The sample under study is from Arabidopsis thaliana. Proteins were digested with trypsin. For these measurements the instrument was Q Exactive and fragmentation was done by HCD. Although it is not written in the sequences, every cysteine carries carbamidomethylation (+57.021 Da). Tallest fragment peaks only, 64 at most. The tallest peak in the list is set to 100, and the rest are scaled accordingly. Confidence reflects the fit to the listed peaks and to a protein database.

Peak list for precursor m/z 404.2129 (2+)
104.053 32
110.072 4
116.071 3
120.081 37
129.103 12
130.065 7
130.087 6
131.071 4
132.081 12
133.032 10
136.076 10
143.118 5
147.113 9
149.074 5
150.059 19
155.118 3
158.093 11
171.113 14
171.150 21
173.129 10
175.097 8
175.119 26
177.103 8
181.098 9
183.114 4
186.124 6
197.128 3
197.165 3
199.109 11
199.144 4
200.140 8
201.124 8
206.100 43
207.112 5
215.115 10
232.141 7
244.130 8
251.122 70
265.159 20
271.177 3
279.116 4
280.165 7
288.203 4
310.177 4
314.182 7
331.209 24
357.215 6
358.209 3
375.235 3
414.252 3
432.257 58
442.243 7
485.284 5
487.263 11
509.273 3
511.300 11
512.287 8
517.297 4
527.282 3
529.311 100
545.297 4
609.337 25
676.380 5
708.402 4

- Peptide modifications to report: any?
  None.

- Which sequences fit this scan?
  MFPTVGR, firm

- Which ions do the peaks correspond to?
  529.31 y5, 251.12 a2, 432.26 y4, 120.08 immonium F, 104.05 immonium M, 175.12 y1, 331.21 y3, 265.16 y5²⁺, 171.11 int PT-CO, 158.09 y1-NH3, 511.30 y5-H2O, 199.11 int PT, 215.12 y2-NH3, 173.13 int TV-CO, 181.10 int PT-H2O, 201.12 int TV, 512.29 y5-NH3, 232.14 y2, 314.18 y3-NH3, 676.38 y6, 183.11 int TV-H2O, 279.12 b2

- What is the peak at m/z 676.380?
  The peak at m/z 676.380 comes from y6, that is, the last 6 residues (FPTVGR), charge 1+.

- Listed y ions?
  y1, y2, y3, y4, y5 and y6.